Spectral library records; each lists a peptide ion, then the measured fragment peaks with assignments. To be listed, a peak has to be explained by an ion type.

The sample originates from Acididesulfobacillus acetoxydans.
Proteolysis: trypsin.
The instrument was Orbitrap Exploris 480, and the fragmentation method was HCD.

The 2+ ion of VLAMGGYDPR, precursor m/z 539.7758
104.05 10 Imm-M
136.08 7 Imm-Y
175.12 7 y1
185.17 40 a2
213.16 34 b2
255.15 2 y2-NH3
272.17 100 y2
284.20 21 b3
370.17 3 y3-NH3
393.14 3 int GGYD
531.27 2 precursor-NH3^2
607.29 4 y5
664.31 27 y6
795.35 16 y7
866.39 37 y8
979.48 3 y9
Match confidence: 99%

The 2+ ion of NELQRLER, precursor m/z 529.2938
102.06 6 Imm-E
112.09 9 Imm-R-NH3
158.09 9 y1-NH3
175.12 100 y1
216.10 23 a2
226.08 6 b2-H2O
244.09 33 b2
304.16 8 y2
357.18 13 b3
399.23 12 y3-H2O
400.23 5 y3-NH3
407.75 50 y6^2
417.25 17 y3
463.76 7 y7-NH3^2
520.29 26 precursor-H2O^2
520.78 97 precursor-NH3^2
556.32 17 y4-NH3
641.35 11 b5
684.39 42 y5-NH3
701.42 5 y5
754.43 9 b6
797.47 43 y6-NH3
814.48 6 y6
883.47 59 b7
Match confidence: 95%

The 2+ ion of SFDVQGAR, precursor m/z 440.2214
120.08 17 Imm-F
175.12 8 y1
207.11 91 a2
235.11 16 b2
303.18 13 y3
350.14 21 b3
414.21 6 y4-NH3
431.24 26 y4
530.31 28 y5
628.30 4 y6-NH3
645.34 100 y6
Match confidence: 99%

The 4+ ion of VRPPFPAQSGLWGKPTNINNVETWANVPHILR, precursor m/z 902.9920
159.09 55 Imm-W
175.12 10 y1
186.13 12 int GK
239.15 14 b2-NH3
256.18 16 b2
318.20 21 y5^2
510.28 10 b10-H2O^2
575.82 10 b11^2
597.35 15 b5
635.40 100 y5
668.87 18 b12^2
725.72 12 b20^3
734.47 13 y6
758.75 11 b21^3
759.07 19 b21^3+i
761.42 11 b14^2
761.92 13 b14^2+i
848.52 43 y7
917.50 10 b17^2
919.55 48 y8
974.04 10 b18^2
974.54 16 b18^2+i
1031.07 11 b19^2
1031.57 24 b19^2+i
1037.56 10 b10
1044.56 9 y18^2
1088.09 25 b20^2
1099.62 9 y19-H2O^2
1105.64 25 y9
1137.63 17 b21^2
1150.64 23 b11
1202.14 17 b22^2
1206.68 24 y10
1243.65 11 b23-H2O^2
1244.16 21 b23-NH3^2
1252.64 13 b23^2
1335.73 29 y11
1336.73 30 b12
Match confidence: 99%

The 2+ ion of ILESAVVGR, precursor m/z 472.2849
102.06 3 Imm-E
158.09 2 y1-NH3
175.12 10 y1
199.18 50 a2
215.14 3 int LE-CO
227.18 24 b2
232.14 5 y2
243.14 6 int LE
258.15 2 int SAV
331.21 7 y3
356.22 3 b3
387.19 3 int ESAV
430.28 10 y4
501.32 10 y5
570.34 2 y6-H2O
588.35 48 y6
699.38 11 y7-H2O
717.39 100 y7
830.48 26 y8
Match confidence: 99%